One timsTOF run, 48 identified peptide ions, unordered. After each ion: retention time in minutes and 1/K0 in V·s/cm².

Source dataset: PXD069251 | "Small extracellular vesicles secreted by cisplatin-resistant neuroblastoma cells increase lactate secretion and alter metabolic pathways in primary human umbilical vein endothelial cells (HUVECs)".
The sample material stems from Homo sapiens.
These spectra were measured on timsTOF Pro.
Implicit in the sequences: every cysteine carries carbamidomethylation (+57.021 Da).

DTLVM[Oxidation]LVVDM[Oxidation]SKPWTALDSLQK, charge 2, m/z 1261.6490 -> 1/K0 1.336, RT 55.5 min
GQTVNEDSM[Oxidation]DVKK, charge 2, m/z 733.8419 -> 1/K0 0.986, RT 9.1 min
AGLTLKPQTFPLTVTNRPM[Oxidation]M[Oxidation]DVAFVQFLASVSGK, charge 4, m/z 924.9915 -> 1/K0 1.133, RT 53.6 min
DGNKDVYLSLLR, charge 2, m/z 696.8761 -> 1/K0 0.989, RT 35.2 min
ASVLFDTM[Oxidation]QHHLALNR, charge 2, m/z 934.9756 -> 1/K0 1.180, RT 25.5 min
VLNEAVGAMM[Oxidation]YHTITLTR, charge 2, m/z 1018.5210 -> 1/K0 1.281, RT 34.3 min
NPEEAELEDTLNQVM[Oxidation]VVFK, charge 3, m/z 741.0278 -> 1/K0 0.981, RT 53.5 min
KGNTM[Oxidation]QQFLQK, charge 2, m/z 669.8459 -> 1/K0 0.962, RT 10.9 min
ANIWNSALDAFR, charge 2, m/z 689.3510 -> 1/K0 0.979, RT 46.1 min
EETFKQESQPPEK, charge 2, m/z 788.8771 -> 1/K0 1.002, RT 10.7 min
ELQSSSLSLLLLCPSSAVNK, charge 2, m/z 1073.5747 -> 1/K0 1.363, RT 50.0 min
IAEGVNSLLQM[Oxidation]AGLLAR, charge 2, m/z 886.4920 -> 1/K0 1.122, RT 50.4 min
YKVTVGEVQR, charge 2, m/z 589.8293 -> 1/K0 0.907, RT 14.8 min
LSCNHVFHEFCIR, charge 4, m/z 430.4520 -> 1/K0 0.771, RT 25.1 min
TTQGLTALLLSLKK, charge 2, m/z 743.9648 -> 1/K0 1.083, RT 43.0 min
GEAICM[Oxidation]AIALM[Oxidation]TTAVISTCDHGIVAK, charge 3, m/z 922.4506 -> 1/K0 1.127, RT 43.4 min
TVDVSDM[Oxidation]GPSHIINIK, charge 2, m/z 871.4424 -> 1/K0 1.161, RT 27.4 min
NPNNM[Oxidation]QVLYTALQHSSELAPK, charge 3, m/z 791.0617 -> 1/K0 1.052, RT 36.0 min
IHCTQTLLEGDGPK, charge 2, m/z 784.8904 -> 1/K0 1.044, RT 18.0 min
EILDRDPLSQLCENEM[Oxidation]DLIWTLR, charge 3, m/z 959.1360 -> 1/K0 0.988, RT 55.8 min
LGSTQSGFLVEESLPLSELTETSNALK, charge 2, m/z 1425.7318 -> 1/K0 1.391, RT 55.1 min
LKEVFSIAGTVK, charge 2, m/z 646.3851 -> 1/K0 0.963, RT 28.3 min
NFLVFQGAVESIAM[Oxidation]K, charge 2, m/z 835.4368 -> 1/K0 1.076, RT 47.1 min
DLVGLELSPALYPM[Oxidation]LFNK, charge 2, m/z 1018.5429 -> 1/K0 1.187, RT 57.3 min
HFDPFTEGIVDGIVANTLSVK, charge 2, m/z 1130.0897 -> 1/K0 1.260, RT 54.9 min
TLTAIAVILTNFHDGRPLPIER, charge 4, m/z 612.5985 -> 1/K0 0.930, RT 52.0 min
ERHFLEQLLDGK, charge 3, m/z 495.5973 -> 1/K0 0.769, RT 31.5 min
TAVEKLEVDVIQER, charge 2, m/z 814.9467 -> 1/K0 1.094, RT 29.8 min
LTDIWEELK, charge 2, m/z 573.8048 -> 1/K0 0.903, RT 45.5 min
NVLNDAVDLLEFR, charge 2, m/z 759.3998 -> 1/K0 1.022, RT 55.5 min
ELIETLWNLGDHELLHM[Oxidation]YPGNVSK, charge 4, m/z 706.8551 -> 1/K0 0.968, RT 50.5 min
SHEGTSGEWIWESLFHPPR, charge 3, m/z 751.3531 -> 1/K0 0.962, RT 46.7 min
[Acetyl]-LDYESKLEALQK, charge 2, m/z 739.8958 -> 1/K0 1.018, RT 36.6 min
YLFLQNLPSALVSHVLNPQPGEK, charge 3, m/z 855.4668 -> 1/K0 0.965, RT 56.1 min
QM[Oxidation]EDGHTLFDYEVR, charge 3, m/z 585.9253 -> 1/K0 0.858, RT 28.6 min
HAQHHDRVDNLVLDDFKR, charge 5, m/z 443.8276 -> 1/K0 0.787, RT 18.5 min
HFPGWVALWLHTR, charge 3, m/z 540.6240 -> 1/K0 0.854, RT 44.1 min
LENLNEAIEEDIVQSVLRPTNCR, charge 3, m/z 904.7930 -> 1/K0 1.000, RT 52.5 min
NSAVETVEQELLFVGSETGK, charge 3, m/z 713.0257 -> 1/K0 0.944, RT 53.8 min
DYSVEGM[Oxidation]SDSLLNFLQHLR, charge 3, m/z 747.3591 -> 1/K0 0.980, RT 56.1 min
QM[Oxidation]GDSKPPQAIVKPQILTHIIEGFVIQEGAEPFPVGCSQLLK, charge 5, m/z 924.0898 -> 1/K0 1.065, RT 57.3 min
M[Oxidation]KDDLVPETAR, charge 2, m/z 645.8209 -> 1/K0 0.932, RT 14.2 min
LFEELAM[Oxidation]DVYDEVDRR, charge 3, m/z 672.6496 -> 1/K0 0.904, RT 48.1 min
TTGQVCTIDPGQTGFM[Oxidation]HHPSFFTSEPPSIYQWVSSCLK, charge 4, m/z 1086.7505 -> 1/K0 1.052, RT 50.8 min
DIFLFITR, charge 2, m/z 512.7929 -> 1/K0 0.855, RT 50.0 min
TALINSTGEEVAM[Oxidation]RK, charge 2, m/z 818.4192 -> 1/K0 1.099, RT 17.5 min
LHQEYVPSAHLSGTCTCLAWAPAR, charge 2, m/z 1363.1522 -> 1/K0 1.327, RT 31.2 min
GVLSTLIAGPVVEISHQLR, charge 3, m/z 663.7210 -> 1/K0 0.964, RT 52.0 min